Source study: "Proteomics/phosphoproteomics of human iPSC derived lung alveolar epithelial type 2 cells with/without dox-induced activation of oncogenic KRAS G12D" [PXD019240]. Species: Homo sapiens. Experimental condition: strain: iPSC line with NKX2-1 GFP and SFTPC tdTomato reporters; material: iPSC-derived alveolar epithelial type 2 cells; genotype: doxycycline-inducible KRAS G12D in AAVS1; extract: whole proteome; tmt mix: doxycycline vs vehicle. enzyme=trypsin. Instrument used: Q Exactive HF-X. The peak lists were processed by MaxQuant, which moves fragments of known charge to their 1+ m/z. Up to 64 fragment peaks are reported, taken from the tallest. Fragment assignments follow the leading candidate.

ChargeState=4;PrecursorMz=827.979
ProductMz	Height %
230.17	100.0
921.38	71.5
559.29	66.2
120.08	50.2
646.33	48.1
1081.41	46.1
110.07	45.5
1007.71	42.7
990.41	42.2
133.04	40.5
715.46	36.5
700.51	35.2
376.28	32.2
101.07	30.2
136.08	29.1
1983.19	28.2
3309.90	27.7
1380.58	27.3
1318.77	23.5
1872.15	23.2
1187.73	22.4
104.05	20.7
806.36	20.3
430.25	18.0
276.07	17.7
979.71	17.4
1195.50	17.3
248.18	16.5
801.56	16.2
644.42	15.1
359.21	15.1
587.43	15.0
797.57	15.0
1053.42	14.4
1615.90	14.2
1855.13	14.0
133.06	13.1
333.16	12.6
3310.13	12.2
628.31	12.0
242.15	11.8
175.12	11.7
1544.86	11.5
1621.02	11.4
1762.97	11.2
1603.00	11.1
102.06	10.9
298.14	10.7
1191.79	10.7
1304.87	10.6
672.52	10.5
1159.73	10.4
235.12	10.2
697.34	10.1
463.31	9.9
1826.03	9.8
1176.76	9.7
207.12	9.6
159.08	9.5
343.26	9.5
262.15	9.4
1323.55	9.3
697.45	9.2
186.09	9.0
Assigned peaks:
101.07 imm Q
102.06 imm E
104.05 imm M
120.08 imm F
230.17 intact tag
376.28 y1
801.56 b3
1159.73 y6-NH3
1176.76 y6
1187.73 b7
1318.77 b8
1544.86 b10
1615.90 b11
1762.97 b12
Possible sequences: {"(+229.16)-TLK(+229.16)PGTMMPEAFLQEAQIMK(+229.16)K(+229.16)": "90%"}
Modified residues: a TMT 6/10/11-plex tag on the N-terminus, a TMT 6/10/11-plex tag on K3, a TMT 6/10/11-plex tag on K20 and a TMT 6/10/11-plex tag on K21
Elemental formula: C138[13C]16H258N30[15N]4O38S3
Monoisotopic mass: 3307.8882 Da
Intensity explained: 26%
Bond coverage: 8 of 20
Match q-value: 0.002
Protein's organism: Homo sapiens
Stretches of unproven order: T1-K3, P4-M7, P9-E10, L13-E15, A16-K20